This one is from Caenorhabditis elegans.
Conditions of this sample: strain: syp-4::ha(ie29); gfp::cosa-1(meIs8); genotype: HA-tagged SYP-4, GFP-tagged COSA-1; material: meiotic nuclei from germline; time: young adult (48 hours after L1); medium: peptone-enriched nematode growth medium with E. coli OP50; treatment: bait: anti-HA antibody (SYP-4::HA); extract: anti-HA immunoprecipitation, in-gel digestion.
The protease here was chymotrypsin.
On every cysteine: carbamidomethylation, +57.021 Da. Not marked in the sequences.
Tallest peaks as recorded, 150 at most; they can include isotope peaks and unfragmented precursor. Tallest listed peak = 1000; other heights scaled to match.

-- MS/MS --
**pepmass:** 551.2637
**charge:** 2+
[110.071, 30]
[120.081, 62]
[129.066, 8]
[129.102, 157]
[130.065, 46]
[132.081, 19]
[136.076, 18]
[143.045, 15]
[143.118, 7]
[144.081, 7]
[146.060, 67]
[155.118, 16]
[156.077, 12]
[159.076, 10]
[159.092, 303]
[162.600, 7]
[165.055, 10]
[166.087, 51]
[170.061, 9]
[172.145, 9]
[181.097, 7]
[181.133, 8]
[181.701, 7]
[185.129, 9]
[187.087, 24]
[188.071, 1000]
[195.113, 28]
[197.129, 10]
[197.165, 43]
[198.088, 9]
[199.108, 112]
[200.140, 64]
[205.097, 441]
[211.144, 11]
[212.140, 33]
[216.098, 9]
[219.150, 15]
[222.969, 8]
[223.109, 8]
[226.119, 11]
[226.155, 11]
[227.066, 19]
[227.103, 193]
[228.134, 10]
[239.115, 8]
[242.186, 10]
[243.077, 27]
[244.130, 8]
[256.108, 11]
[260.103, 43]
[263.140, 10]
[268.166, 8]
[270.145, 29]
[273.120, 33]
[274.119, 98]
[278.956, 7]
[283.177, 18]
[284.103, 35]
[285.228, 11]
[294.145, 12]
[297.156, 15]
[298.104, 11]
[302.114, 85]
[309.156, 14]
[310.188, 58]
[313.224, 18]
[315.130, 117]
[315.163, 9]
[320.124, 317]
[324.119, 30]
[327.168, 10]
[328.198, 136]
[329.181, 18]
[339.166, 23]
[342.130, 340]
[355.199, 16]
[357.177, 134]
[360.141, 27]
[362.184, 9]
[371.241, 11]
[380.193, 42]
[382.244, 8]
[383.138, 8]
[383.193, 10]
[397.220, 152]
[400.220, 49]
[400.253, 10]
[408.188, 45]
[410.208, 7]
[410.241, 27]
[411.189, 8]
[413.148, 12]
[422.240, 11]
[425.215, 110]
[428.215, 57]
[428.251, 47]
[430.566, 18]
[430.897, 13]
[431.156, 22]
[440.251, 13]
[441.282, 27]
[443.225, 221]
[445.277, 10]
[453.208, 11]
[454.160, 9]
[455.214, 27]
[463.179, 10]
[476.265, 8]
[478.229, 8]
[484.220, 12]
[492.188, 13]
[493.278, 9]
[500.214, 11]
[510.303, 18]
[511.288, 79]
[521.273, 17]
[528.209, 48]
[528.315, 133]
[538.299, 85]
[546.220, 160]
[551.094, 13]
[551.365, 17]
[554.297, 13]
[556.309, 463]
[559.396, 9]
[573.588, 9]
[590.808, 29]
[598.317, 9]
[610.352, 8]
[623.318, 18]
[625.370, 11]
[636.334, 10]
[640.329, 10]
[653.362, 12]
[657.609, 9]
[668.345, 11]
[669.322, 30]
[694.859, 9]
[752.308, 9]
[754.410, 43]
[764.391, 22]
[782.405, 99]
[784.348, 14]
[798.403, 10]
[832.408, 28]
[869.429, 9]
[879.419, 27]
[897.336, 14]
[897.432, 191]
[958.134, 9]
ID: KAQDLPEDW
Match confidence: firm
PTMs: none; Monoisotopic mass: 1100.5138 Da; Precursor error: -0.9 ppm; Explained intensity: 56%; Backbone bonds with an ion: 7 of 8; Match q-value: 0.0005; Source protein: Protein disulfide-isomerase 1 (pdi-1, Q17967); Residues: 352-360; Taxon: Caenorhabditis elegans; Measured neutral mass: 1100.513 Da
Fragment ions:
* 159.092 = imm. W
* 172.145 = a2
* 187.087 = y1-H2O
* 199.108 = int. PE-CO
* 200.140 = b2
* 205.097 = y1
* 211.144 = int. LP
* 227.103 = int. PE
* 270.145 = b5-NH3++
* 302.114 = y2-H2O
* 310.188 = b3-H2O
* 315.130 = int. AQD
* 320.124 = y2
* 324.119 = int. PED-H2O
* 328.198 = b3
* 342.130 = int. PED
* 357.177 = int. QDL
* 383.193 = b7-NH3++
* 425.215 = b4-H2O
* 428.215 = int. AQDL
* 431.156 = y3-H2O
* 443.225 = b4
* 455.214 = int. DLPE
* 528.209 = y4-H2O
* 528.315 = a5
* 538.299 = b5-H2O
* 546.220 = y4
* 556.309 = b5
* 625.370 = a6
* 636.334 = b6-NH3
* 653.362 = b6
* 754.410 = a7
* 764.391 = b7-H2O
* 782.405 = b7
* 879.419 = b8-H2O
* 897.432 = b8